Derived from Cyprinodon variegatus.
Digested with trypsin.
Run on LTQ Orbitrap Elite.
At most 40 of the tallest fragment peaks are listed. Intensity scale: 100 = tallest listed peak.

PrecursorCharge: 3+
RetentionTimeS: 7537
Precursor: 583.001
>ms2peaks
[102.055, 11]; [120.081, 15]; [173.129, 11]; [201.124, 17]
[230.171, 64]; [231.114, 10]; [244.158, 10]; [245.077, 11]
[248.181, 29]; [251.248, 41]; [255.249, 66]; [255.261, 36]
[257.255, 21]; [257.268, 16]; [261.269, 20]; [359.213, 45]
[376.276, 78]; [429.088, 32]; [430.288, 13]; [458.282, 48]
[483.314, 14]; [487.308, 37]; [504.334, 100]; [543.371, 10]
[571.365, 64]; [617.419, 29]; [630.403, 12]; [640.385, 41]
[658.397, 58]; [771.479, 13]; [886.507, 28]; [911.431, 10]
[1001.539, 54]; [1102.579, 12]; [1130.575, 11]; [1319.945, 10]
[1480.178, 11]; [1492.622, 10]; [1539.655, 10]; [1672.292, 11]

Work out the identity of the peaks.
y1 +K[TMT6plex] = 376.276; y2 +Q = 504.334; y3 +I = 617.419; b1 +[TMT6plex]-E = 359.213; b2 +V = 458.282; b3 +L = 571.365; b4 +S = 658.397; b5 +L = 771.479; b6 +D = 886.507; b7 +D = 1001.539; b8 +E = 1130.575; y2-NH3 = 487.308; y2-NH3(2+) = 244.158; b4-H2O = 640.385; a2 = 430.288; a3 = 543.371; a4 = 630.403; a8 = 1102.579; int LS-CO = 173.129; int LS = 201.124; int DE = 245.077; Imm-E = 102.055; whole tag = 230.171

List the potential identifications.
[TMT6plex]-EVLSLDDEIQK[TMT6plex]
How sure: 99%

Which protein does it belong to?
glutamine--fructose-6-phosphate transaminase (isomerizing) (A0A3Q2FRW6), residues 520 to 530.